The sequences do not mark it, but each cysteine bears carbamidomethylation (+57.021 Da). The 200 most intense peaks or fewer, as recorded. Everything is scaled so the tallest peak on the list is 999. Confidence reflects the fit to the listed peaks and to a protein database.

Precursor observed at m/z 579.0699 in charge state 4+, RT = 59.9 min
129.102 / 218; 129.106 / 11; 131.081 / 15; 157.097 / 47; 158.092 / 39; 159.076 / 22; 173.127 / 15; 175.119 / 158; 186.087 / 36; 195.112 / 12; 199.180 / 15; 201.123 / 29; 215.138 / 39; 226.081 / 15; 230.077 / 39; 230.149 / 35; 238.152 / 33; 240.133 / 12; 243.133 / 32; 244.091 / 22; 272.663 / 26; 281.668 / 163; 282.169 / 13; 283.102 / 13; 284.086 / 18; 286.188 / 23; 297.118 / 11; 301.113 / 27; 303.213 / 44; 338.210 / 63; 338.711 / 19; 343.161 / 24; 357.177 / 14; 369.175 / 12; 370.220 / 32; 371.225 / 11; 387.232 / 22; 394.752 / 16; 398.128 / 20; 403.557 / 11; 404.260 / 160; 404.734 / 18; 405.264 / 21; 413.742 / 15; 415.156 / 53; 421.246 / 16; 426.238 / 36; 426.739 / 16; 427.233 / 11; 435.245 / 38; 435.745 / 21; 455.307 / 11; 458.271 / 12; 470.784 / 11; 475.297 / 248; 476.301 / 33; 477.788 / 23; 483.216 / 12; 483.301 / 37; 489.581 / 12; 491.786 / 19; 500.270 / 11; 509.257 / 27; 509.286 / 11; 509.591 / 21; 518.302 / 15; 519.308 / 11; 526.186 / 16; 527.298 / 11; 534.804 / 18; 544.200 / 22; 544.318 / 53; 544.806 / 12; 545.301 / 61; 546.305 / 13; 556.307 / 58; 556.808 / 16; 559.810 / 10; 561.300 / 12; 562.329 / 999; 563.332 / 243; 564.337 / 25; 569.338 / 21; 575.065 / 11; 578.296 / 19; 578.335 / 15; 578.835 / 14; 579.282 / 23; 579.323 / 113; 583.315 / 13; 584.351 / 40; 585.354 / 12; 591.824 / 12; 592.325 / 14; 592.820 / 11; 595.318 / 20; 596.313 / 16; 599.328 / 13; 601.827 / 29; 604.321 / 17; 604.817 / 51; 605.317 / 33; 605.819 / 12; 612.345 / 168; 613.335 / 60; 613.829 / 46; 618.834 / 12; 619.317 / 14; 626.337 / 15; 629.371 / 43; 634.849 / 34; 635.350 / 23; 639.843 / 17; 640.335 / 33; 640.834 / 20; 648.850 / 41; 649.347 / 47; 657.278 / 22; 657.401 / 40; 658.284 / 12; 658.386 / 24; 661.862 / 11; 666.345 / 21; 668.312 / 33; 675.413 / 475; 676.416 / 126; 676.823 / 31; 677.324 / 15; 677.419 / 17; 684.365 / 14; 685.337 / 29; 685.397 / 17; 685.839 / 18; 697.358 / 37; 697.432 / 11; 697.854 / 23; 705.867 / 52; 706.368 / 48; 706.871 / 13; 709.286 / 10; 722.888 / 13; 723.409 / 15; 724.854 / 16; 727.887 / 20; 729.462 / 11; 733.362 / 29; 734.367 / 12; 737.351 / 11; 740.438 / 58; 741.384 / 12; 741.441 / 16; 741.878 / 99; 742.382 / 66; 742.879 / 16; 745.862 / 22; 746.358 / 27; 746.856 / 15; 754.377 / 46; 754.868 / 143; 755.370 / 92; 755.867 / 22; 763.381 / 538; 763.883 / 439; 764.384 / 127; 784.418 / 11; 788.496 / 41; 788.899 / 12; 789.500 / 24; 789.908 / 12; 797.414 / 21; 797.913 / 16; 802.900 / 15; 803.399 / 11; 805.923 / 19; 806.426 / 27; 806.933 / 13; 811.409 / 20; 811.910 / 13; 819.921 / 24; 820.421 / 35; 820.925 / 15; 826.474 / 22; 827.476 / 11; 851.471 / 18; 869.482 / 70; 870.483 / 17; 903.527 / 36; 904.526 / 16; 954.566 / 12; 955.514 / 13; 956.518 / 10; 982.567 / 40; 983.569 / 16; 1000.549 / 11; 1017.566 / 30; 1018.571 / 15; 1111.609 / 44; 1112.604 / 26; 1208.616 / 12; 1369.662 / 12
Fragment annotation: 562.33: y5; 763.38: b13^2; 675.41: y6; 763.88: b13^2 isotope; 475.30: y4; 563.33: y5 isotope; 129.10: a1; 612.35: b5; 281.67: y5^2; 404.26: y3; 175.12: y1; 754.87: b13-NH3^2; 764.38: b13^2 2nd isotope; 676.42: y6 isotope; 755.37: b13-NH3^2 isotope; 869.48: b7; 338.21: y6^2; 545.30: y5-NH3; 613.34: b10^2; 740.44: b6; 556.31: b9^2; 544.32: y5-H2O; 415.16: int NAND; 705.87: b12^2; 604.82: b10-NH3^2; 706.37: b12^2 isotope; 157.10: b1; 649.35: b11^2 isotope; 754.38: b13-H2O^2; 303.21: y2; 1111.61: b9; 648.85: b11^2; 788.50: y7; 657.40: y6-H2O; 982.57: b8; 584.35: a5; 215.14: int LE-CO; 158.09: y1-NH3; 230.08: int ND; 435.25: b7^2; 483.30: b4; 697.36: b12-NH3^2; 426.24: b7-H2O^2; 186.09: int NA; 903.53: y8; 230.15: int TK; 820.42: b14^2 isotope; 476.30: y4 isotope; 640.34: b11-NH3^2; 238.15: y4^2; 605.32: b10-NH3^2 isotope; 243.13: int LE; 370.22: b3; 1017.57: y9; 201.12: int LS; 601.83: y11^2; 301.11: int AND; 509.26: b13^3; 1112.60: b9 isotope; 272.66: y5-H2O^2; 564.34: y5 2nd isotope; 658.39: y6-NH3; 819.92: b14^2; 789.50: y7 isotope; 343.16: int NDL; 286.19: y2-NH3; 697.85: b12-NH3^2 isotope; 244.09: int EN; 755.87: b13-NH3^2 2nd isotope; 387.23: y3-NH3; 159.08: int SA; 405.26: y3 isotope; 509.59: b13^3 isotope; 666.35: y12^2; 435.75: b7^2 isotope; 595.32: b5-NH3; 811.41: b14-NH3^2; 640.83: b11-NH3^2 isotope; 338.71: y6^2 isotope; 491.79: b8^2; 870.48: b7 isotope; 604.32: b10-H2O^2; 677.42: y6 2nd isotope; 639.84: b11-H2O^2; 983.57: b8 isotope; 904.53: y8 isotope; 556.81: b9^2 isotope; 426.74: b7-H2O^2 isotope; 741.44: b6 isotope; 394.75: y7^2; 226.08: int EN-H2O; 1018.57: y9 isotope; 820.93: b14^2 2nd isotope; 173.13: int LS-CO; 131.08: int SA-CO; 723.41: b6-NH3; 357.18: int LEN; 282.17: y5^2 isotope; 811.91: b14-NH3^2 isotope; 722.89: y13^2; 546.31: y5-NH3 isotope; 706.87: b12^2 2nd isotope; 585.35: a5 isotope; 1208.62: b10-NH3; 544.81: y10^2; 954.57: a8; 605.82: b10-NH3^2 2nd isotope; 458.27: y4-NH3; 500.27: int LEKE; 509.29: y9^2; 371.23: int LEK; 455.31: a4
Peptide: [Carbamyl]-IGRLEKELENANDLLSATKR, 99%
Explained intensity: 81%
Taxon: Homo sapiens

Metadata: organism=Homo sapiens. Recorded for this sample: clinical group: histologically normal; time: fetal; material: testis; extract: basic reversed-phase peptide fractionation; method: basic reversed-phase fractionation, LTQ Orbitrap Elite; fraction: 28. The enzyme used for digestion was trypsin. Precursor fragmentation: HCD.